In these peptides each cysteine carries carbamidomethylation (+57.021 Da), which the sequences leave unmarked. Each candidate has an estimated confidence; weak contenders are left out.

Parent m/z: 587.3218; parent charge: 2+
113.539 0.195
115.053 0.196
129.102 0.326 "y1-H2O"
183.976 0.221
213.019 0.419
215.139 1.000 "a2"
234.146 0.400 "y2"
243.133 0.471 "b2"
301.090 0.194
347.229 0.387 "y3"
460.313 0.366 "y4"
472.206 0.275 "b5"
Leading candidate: IEGGDELILSK
Confidence: confident, 99%
Mods: none
Share of listed intensity explained: 72%
Bond coverage: 5 of 10
Species: Enterococcus faecalis
Residues whose order the peaks leave open: I1-E2, G3-D5, E6-L7, S10-K11

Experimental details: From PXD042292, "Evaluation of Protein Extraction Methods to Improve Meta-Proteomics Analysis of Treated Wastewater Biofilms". The digesting enzyme was trypsin. The mass spectrometer was Q Exactive HF.